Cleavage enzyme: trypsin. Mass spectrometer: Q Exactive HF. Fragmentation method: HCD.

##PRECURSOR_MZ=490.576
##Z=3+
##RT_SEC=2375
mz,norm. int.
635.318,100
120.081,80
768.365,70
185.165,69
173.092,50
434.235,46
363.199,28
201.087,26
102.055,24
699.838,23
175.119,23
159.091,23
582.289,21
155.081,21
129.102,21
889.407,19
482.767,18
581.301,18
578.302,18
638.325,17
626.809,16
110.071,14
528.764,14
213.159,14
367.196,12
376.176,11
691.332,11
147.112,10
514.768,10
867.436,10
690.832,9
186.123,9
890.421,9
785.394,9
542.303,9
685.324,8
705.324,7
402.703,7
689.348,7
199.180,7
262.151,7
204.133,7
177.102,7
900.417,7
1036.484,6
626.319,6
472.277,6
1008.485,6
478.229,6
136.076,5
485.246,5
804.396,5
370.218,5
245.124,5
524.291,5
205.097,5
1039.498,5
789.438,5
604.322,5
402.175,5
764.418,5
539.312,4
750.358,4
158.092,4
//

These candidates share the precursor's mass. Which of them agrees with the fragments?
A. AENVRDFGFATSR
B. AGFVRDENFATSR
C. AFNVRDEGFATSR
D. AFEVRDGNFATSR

A. b and y ions matched in the spectrum: 16 for A, 8 for B, 10 for C and 9 for D.

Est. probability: 99%
Matched peaks: imm(E) = 102.055, imm(F) = 120.081, y1-NH3 = 158.092, a2 = 173.092, y1 = 175.119, int FG-CO = 177.102, b2 = 201.087, int FG = 205.097, y2-NH3 = 245.124, y2 = 262.151, y3 = 363.199, int NVR = 370.218, y4 = 434.235, int NVRD = 485.246, y9²⁺ = 528.764, y10²⁺ = 578.302, y5 = 581.301, y11-H2O²⁺ = 626.319, y11-NH3²⁺ = 626.809, y11²⁺ = 635.318, y6 = 638.325, b6 = 685.324, y12-H2O²⁺ = 690.832, y12-NH3²⁺ = 691.332, y12²⁺ = 699.838, y7-NH3 = 768.365, y7 = 785.394, b8 = 889.407, y8 = 900.417, a9 = 1008.485, b9 = 1036.484, y9-NH3 = 1039.498